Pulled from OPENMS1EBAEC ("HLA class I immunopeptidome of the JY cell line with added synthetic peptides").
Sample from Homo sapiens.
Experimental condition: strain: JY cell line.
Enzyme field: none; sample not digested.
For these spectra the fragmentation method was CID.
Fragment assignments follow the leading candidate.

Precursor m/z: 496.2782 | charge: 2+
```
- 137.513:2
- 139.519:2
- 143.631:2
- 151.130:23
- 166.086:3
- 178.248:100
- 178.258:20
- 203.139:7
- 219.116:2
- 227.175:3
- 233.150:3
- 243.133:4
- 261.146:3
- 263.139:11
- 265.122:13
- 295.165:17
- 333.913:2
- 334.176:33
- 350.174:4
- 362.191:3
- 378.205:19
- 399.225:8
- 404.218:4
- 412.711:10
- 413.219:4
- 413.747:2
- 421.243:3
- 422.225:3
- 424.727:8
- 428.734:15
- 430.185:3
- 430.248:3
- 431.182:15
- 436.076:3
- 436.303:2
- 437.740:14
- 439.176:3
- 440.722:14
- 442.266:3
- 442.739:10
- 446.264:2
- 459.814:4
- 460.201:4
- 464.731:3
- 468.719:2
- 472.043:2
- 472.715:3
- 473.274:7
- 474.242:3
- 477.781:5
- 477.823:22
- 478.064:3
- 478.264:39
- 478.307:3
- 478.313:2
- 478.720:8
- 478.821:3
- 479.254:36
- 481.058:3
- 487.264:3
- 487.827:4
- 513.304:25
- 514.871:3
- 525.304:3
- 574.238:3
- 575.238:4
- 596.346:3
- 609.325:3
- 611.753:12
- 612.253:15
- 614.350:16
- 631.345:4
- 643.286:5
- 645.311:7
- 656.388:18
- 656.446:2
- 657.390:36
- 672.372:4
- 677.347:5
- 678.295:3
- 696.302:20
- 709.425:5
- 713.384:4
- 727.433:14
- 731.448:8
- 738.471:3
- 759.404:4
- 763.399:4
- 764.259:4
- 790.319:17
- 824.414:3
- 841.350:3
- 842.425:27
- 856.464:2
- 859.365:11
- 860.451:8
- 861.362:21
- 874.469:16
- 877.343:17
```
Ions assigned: 479.254 -> y(4), 513.304 -> b(5), 378.205 -> y(3), 874.469 -> b(8), 614.350 -> b(6), 727.433 -> b(7), 265.122 -> y(2), 860.451 -> y(8)-H2O, 709.425 -> b(7)-H2O, 227.175 -> b(2), 442.266 -> b(4), 856.464 -> b(8)-H2O
Likeliest peptide: ILTNATIM[+15.9949]V
Conf.: near certain
Chemical formula: C43H78N10O14S | Calculated mass: 990.5420 Da | Precursor mass error: -0.1 ppm | Share of listed intensity explained: 17% | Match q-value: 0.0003 | Source protein: U4/U6 small nuclear ribonucleoprotein Prp31 (PRPF31, Q8WWY3) | Protein positions: 158-166 | Species: Homo sapiens